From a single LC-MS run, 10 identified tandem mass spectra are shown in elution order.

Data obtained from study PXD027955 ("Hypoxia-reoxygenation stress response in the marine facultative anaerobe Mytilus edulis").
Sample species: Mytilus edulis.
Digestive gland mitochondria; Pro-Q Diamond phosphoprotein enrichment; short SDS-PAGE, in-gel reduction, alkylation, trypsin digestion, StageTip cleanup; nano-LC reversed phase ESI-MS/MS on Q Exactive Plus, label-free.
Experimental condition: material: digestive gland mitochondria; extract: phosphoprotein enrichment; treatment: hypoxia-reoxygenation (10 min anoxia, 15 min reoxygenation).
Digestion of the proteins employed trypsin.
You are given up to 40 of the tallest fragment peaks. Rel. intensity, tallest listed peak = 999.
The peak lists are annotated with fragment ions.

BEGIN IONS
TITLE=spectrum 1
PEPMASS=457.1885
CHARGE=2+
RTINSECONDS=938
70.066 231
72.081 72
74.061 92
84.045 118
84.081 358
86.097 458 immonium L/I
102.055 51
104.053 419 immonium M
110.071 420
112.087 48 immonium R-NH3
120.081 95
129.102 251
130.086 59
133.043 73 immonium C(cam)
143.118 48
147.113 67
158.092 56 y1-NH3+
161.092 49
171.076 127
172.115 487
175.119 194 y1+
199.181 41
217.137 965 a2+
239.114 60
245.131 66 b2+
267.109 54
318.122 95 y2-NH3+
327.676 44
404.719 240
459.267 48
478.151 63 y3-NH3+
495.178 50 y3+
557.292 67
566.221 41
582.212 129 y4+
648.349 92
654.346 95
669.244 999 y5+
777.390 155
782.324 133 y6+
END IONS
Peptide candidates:
  MISSC(cam)C(cam)R	probable
  MLSSC(cam)C(cam)R	unlikely
I/L variants: identical fragment masses.

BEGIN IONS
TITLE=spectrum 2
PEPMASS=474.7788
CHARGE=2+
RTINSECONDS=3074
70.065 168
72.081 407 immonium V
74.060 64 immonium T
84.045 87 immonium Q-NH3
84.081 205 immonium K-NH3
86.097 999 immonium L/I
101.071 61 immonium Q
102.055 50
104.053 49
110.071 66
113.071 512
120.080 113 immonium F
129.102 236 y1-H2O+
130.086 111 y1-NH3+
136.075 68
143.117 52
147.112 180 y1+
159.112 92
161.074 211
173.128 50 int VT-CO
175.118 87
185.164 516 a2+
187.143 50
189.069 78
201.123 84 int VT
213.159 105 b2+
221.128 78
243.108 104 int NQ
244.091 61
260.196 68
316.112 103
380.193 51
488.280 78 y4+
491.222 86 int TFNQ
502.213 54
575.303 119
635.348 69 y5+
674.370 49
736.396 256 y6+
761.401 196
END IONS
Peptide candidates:
  LVTFNQVK	confident

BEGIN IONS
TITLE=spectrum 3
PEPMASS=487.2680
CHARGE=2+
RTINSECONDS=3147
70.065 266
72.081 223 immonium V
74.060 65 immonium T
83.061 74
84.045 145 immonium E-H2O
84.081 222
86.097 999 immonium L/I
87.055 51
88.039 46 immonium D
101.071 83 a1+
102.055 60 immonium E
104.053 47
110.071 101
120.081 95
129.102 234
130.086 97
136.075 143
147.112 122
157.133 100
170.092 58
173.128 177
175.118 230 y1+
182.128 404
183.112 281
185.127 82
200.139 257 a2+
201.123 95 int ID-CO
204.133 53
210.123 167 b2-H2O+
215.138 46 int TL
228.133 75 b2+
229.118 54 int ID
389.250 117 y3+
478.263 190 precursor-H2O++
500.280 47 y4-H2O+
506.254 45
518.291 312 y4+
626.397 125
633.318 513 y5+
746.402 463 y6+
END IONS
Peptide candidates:
  QVIDETLR	confident

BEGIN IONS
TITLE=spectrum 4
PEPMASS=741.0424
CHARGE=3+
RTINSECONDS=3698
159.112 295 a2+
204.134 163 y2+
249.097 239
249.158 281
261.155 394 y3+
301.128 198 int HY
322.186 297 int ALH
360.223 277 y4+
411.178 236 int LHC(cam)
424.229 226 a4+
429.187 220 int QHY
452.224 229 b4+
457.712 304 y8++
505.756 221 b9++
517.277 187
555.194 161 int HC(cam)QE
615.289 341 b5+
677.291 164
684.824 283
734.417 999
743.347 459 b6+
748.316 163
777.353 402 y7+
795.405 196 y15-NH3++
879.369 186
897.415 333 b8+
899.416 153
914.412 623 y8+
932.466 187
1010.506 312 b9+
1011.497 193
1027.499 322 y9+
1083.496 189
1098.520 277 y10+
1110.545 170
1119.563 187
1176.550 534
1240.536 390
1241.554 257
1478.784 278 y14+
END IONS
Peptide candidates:
  SVQHYQPGLLALHC(cam)QEVGGK	confident

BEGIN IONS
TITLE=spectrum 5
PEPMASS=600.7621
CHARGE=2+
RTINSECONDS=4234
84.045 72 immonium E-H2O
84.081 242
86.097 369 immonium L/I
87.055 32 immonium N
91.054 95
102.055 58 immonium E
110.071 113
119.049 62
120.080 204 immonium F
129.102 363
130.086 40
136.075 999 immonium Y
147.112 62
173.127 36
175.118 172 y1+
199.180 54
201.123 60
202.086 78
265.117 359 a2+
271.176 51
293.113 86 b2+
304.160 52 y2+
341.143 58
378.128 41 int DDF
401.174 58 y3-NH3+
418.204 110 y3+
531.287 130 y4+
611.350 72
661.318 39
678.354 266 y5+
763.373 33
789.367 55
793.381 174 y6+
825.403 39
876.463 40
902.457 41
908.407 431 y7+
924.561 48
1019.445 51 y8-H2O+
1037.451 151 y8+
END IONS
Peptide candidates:
  YEDDFINER	confident

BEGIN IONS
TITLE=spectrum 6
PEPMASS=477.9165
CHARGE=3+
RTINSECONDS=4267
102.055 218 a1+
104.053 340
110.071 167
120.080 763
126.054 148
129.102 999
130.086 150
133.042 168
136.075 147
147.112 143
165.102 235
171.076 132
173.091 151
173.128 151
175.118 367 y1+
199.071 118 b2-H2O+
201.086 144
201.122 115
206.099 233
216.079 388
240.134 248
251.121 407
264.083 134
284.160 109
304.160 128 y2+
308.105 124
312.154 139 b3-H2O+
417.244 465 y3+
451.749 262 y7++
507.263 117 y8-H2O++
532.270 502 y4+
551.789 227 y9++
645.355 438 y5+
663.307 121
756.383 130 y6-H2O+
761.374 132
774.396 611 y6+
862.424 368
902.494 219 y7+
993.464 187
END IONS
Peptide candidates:
  ESIAEKELDLER	confident

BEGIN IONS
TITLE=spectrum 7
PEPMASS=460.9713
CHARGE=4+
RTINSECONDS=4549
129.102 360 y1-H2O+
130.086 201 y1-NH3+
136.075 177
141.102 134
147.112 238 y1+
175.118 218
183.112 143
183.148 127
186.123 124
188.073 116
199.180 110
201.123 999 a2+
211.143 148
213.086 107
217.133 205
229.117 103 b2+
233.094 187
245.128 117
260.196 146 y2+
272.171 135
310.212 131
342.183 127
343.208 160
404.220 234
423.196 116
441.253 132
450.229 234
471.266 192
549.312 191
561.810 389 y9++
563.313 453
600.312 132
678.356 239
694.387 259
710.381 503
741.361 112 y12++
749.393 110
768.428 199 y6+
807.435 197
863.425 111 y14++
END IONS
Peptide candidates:
  DLMEDDPEKHEELLK	confident

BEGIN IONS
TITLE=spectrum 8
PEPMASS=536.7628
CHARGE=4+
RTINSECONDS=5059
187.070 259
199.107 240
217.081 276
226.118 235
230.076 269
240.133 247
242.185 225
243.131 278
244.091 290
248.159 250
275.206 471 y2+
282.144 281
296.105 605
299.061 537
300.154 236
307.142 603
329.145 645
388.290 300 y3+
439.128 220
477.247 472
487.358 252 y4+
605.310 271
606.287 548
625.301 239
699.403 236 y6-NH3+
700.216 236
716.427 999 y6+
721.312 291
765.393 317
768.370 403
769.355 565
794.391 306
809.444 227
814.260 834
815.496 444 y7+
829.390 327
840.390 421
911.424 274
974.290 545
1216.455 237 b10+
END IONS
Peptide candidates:
  GDC(cam)YDYAKENIVNDVIKK	probable

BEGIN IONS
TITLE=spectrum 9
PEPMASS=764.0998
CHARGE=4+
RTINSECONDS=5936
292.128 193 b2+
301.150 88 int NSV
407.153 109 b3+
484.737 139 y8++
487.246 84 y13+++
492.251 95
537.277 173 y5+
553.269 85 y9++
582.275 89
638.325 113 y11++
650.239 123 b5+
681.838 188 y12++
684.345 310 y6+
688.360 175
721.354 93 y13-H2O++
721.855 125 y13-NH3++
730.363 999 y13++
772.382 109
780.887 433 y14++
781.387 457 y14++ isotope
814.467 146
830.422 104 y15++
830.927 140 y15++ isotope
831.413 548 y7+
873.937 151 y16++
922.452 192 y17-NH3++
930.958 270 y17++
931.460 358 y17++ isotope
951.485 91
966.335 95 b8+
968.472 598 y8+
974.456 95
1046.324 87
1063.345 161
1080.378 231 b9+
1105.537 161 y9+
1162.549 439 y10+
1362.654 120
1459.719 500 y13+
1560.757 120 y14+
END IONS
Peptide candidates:
  YQDNEDSNNINSVTPSIGHHFFGTFGR	confident

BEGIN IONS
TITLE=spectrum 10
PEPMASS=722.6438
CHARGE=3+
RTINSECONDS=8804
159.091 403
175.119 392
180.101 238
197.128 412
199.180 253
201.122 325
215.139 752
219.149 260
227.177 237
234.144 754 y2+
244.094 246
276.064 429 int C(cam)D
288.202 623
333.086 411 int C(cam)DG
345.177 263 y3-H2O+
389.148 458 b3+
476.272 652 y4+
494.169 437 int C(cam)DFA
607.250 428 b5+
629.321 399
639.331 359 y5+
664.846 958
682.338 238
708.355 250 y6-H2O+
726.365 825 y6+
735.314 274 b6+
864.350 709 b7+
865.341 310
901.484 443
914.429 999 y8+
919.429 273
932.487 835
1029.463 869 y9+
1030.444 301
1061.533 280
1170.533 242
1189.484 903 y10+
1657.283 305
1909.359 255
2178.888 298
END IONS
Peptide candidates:
  LC(cam)DFAQEIC(cam)DGMSYLESK	confident